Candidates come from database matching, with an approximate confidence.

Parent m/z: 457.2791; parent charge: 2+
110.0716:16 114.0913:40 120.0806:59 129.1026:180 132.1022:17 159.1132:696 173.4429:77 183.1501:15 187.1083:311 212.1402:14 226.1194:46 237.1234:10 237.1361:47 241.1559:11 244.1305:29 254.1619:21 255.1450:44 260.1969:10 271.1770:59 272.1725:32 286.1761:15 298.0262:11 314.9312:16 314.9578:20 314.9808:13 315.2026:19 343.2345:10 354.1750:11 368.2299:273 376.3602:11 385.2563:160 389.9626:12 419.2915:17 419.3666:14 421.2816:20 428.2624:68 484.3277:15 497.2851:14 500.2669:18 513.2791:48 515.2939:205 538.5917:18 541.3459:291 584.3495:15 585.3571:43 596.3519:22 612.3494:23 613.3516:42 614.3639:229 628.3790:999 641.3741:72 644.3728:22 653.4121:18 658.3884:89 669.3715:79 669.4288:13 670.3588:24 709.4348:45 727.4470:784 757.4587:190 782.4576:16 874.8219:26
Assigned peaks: 132.1022 (y1 +L), 385.2563 (y3 +PR), 484.3277 (y4 +V), 541.3459 (y5 +G), 271.1770 (y5^2+), 628.3790 (y6 +S), 727.4470 (y7 +V), 187.1083 (b2 +SV), 286.1761 (b3 +V), 782.4576 (b8), 114.0913 (y1-H2O), 368.2299 (y3-NH3), 709.4348 (y7-H2O), 159.1132 (a2), 226.1194 (int(VSG-H2O)), 244.1305 (int(VSG)), 254.1619 (int(PR))
Leading candidate: SVVSGVPRL
Assignment confidence: 0.99
Could also be: none
PTMs: none; Chemical formula: C40H72N12O12; Monoisotopic mass: 912.5393 Da; Mass error: +4.8 ppm; Backbone bonds with an ion: 6 of 8; Measured neutral mass: 912.544 Da

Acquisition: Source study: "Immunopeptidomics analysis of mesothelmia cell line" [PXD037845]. Origin (species): Homo sapiens. Enzyme: none (no digestion step). The experiment used Orbitrap Fusion as its mass spectrometer.